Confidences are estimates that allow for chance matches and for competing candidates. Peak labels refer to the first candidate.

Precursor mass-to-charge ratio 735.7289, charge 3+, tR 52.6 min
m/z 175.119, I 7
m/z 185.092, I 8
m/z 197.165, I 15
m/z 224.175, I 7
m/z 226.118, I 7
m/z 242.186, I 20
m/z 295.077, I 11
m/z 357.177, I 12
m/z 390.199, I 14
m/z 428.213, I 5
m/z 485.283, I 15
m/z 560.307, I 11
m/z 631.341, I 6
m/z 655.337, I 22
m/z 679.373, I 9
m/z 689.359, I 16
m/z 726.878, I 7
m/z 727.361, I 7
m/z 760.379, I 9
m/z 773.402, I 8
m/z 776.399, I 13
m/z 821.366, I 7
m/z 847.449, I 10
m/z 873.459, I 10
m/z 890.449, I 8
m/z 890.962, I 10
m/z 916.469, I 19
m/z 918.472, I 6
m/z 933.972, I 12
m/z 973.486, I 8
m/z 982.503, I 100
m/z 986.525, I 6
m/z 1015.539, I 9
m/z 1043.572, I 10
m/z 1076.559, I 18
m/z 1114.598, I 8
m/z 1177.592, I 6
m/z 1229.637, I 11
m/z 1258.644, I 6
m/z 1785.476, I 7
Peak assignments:
185.092	internal PS
224.175	b2-H2O
242.186	b2
357.177	internal NIE
390.199	y4
428.213	internal NIEA
560.307	y6
655.337	y19 3+
679.373	y13 2+
689.359	y7
773.402	y15 2+
890.449	y17 2+
916.469	y9
933.972	y18 2+
973.486	y19-H2O 2+
982.503	y19 2+
1015.539	y10
1258.644	y12
Candidates, best first:
  KIPSSFTSVDKVNIEAVGGEK (confidence 0.99)
Theoretical neutral mass: 2204.1689 Da; Explained intensity: 59%; Cleavages seen: 11 of 20; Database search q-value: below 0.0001; Protein match: Terminal uridylyltransferase 4 (TUT4, Q5TAX3); Residues: 183-203; Protein's organism: Homo sapiens; Precursor neutral mass: 2204.165 Da; Order not fixed by the main ion series: K1-I2, S5-F6, T7-S8, D10-K11, N13-I14, A16-V17, G18-K21

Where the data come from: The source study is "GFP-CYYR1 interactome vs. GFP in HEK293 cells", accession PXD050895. Source species: Homo sapiens. The digesting enzyme was trypsin. Instrument and fragmentation method: Q Exactive HF-X, HCD.